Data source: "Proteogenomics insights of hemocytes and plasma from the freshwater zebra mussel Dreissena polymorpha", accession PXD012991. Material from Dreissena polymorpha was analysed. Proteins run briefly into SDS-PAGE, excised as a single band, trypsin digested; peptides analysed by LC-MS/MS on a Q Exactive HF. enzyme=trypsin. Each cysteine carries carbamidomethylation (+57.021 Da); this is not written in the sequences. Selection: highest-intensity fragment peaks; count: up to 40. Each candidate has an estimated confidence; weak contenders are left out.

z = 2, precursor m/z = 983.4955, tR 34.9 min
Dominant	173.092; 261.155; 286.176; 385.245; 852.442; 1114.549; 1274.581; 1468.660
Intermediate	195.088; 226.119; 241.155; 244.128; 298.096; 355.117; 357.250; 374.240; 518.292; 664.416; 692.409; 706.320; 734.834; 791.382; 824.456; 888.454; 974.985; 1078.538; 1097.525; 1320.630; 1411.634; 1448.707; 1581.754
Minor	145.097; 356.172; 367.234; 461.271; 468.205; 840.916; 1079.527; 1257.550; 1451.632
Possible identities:
  TAIVIGHCPEGGQQGSLNK (confidence 0.99)
Modifications: only the fixed ones
Monoisotopic mass: 1964.9738 Da
Cleavages seen: 13 of 18
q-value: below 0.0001
Organism: Dreissena polymorpha
Explained peaks:
a2 145.097
b2 173.092
internal GH 195.088
y2-17 244.128
y2 261.155
b3 286.176
internal HC 298.096
internal GHC 355.117
a4 357.250
b4-18 367.234
y3 374.240
b4 385.245
y4 461.271
internal IGHC 468.205
y5 518.292
a7 664.416
b7 692.409
y13(2+) 706.320
y14(2+) 734.834
y15(2+) 791.382
y16(2+) 840.916
b8 852.442
y9 888.454
precursor-17(2+) 974.985
b10 1078.538
y11-17 1097.525
y11 1114.549
y12-17 1257.550
y12 1274.581
b13 1320.630
y13 1411.634
b14 1448.707
y14-17 1451.632
y14 1468.660
y15 1581.754